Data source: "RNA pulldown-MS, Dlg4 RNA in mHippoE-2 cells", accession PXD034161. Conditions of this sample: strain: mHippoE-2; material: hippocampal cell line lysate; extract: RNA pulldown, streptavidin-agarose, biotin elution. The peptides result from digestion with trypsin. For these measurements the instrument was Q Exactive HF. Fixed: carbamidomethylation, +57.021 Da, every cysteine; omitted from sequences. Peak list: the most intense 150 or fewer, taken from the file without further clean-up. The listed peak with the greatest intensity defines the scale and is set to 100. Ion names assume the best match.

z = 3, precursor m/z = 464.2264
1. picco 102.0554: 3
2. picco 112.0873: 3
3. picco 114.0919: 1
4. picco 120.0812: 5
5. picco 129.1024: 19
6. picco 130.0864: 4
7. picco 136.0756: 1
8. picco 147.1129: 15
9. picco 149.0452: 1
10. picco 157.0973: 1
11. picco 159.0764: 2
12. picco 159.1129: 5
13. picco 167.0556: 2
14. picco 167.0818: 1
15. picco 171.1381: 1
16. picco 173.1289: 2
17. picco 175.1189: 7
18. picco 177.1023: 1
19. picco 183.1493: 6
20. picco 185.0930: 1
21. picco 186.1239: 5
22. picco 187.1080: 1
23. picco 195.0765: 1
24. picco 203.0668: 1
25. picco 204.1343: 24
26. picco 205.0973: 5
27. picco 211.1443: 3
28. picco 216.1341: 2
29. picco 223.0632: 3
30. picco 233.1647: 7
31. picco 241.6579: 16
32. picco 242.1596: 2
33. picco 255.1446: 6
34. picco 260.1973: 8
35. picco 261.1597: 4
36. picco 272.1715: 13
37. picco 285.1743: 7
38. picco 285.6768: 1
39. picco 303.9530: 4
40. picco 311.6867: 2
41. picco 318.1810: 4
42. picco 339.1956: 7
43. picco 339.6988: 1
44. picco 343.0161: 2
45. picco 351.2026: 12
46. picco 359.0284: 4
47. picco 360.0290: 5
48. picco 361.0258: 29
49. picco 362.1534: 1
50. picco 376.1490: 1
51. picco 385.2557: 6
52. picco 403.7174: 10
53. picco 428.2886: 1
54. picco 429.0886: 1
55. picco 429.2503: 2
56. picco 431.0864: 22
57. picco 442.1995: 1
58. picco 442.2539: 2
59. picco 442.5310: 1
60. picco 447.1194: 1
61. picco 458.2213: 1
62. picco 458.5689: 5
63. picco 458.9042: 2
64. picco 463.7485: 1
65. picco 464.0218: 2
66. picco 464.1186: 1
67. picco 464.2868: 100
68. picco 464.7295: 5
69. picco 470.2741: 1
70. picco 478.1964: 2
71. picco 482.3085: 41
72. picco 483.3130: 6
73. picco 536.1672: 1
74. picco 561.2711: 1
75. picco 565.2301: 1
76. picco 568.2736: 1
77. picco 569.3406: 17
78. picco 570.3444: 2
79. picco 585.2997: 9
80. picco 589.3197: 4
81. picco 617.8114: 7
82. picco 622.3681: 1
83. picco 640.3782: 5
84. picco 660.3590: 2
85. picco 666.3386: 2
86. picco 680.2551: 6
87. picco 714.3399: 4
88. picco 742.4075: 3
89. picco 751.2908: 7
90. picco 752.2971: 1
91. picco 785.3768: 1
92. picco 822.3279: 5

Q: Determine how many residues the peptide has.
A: 13 residues long.

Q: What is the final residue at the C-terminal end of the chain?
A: Arginine [R].

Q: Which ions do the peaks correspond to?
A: 175.1189 [y1+ +R], 272.1715 [y2+ +P], 385.2557 [y3+ +L], 482.3085 [y4+ +P], 241.6579 [y4++], 569.3406 [y5+ +S], 285.1743 [y5++], 640.3782 [y6+ +A], 216.1341 [b2+ +SK], 478.1964 [b4+ +M(ox)D], 565.2301 [b5+ +S], 680.2551 [b6+ +D], 751.2908 [b7+ +A], 376.1490 [b7++], 822.3279 [b8+ +A], 255.1446 [y2-NH3+], 622.3681 [y6-H2O+], 311.6867 [y6-H2O++], 458.2213 [precursor-H2O+++], 112.0873 [imm. R-NH3], 242.1596 [y4++ iso1], 285.6768 [y5++ iso1], 483.3130 [y4+ iso1], 570.3444 [y5+ iso1], 752.2971 [b7+ iso1]

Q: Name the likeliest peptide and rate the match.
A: SKM(ox)DSDAASPLPR (prob. 99%)
Probable second peptide in the scan: RLAEDEAFQRR (3+), giving 470.2741 [b4+], 585.2997 [b5+], 714.3399 [b6+], 785.3768 [b7+]